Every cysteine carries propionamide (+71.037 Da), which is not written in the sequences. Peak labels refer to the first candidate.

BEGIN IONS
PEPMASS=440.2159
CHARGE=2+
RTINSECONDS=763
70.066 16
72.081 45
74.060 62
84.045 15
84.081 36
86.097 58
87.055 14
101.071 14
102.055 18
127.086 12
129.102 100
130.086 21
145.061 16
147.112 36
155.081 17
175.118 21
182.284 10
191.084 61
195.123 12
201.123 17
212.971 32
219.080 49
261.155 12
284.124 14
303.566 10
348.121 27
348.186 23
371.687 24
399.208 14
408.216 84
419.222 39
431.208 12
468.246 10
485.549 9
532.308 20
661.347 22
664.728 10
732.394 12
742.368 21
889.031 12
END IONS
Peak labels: 84.045: imm E-H2O, 84.081: imm K-NH3, 86.097: imm L/I, 87.055: imm N, 102.055: imm E, 129.102: y1-H2O, 130.086: y1-NH3, 147.112: y1, 155.081: b2-CH4SO, 191.084: a2, 219.080: b2, 261.155: y2, 284.124: b3-CH4SO, 348.121: b3, 348.186: y3, 408.216: parent-CH4SO++, 419.222: y4, 431.208: parent-H2O++, 468.246: b5-CH4SO, 532.308: y5, 661.347: y6, 732.394: y7
Best candidate: M(+15.99)AELASNK
Estimated probability: 99%
Other possibilities: -
Formula: C35H62N10O14S
Precursor mass error: +0.5 ppm
Share of listed intensity explained: 66%
Source protein: Spectrin beta chain (SPTBN1, A0A3Q1MXU7)
Location: 1320-1327
Species: Bos taurus
Neutral mass: 878.417 Da

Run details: Material from Bos taurus was analysed. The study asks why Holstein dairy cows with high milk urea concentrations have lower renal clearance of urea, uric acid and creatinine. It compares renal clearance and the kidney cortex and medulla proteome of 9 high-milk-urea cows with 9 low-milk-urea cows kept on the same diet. Sample details: strain: German Holstein; material: kidney cortex and medulla; medium: total mixed ration, 15% crude protein. Cleavage enzyme: trypsin. Recorded on Q Exactive HF.